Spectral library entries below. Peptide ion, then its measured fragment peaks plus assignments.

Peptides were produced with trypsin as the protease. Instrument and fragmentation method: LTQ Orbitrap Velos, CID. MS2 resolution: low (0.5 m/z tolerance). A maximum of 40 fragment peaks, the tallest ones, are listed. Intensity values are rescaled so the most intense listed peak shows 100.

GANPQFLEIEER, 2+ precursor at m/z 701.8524
  243.09/2.2 = b3
  304.10/3.6 = y2
  433.18/9.6 = y3
  451.19/2.9 = b5-NH3
  546.30/8.8 = y4
  571.99/5.7
  580.95/100.0 = y9^2+
  581.83/4.3
  595.97/2.9
  598.26/4.4 = b6-NH3
  615.28/8.1 = b6
  620.59/3.0
  629.09/5.1
  637.92/41.1 = y10^2+
  657.34/2.7 = y5-H2O
  672.13/2.3
  675.22/18.2 = y5
  676.30/4.0 = y5 iso1
  678.94/8.4
  683.48/6.4
  684.53/9.7
  692.62/8.1 = parent-H2O^2+
  693.49/7.7
  711.29/4.9 = b7-NH3
  728.34/7.5 = b7
  729.37/2.5 = b7 iso1
  788.40/16.3 = y6
  789.45/4.6 = y6 iso1
  857.40/7.4 = b8
  858.49/2.8 = b8 iso1
  894.41/2.5
  935.51/16.2 = y7
  936.51/5.8 = y7 iso1
  960.84/2.4
  970.54/7.8 = b9
  971.55/2.8 = b9 iso1
  1063.59/2.8 = y8
  1099.49/2.5 = b10
  1160.57/27.5 = y9
  1161.61/16.2 = y9 iso1
Certainty: high